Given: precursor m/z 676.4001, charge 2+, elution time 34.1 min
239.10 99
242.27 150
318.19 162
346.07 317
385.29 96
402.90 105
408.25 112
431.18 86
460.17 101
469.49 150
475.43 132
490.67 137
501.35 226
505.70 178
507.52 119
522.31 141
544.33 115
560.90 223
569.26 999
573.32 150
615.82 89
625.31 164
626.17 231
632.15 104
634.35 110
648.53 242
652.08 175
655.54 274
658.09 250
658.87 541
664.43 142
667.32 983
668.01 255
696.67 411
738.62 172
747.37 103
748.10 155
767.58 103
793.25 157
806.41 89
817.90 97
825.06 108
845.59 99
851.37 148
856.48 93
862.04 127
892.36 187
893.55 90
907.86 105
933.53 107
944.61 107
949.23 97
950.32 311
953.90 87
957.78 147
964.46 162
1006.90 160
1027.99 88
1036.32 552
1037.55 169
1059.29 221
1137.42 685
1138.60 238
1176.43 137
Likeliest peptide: TLTSGVEYLLKK 0.99
Calculated monoisotopic mass: 1350.7759 Da; Matched intensity: 38%; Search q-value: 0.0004; Observed mass: 1350.786 Da; Residues the ladder does not order: T1-L2, L10-K12
Peak assignments:
b4 402.90
b5 460.17
y4 501.35
y10++ 569.26
y5 664.43
prec-H2O++ 667.32
y6 793.25
b8 851.37
y7 892.36
y7 isotope 893.55
y8 949.23
b9 964.46
y9 1036.32
y10 1137.42
y10 isotope 1138.60

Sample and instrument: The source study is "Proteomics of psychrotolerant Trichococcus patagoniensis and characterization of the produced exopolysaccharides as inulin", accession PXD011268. This one is from Trichococcus patagoniensis. Conditions of this sample: strain: DSM 18806T; material: cells; treatment: growth at 0 °C; extract: French press lysate, in-gel tryptic digest; fraction: gel slice b. The protease used was trypsin. The measurements used LTQ Orbitrap as the mass spectrometer and CID for fragmentation. The fragment scans are low resolution (about ±0.5 m/z).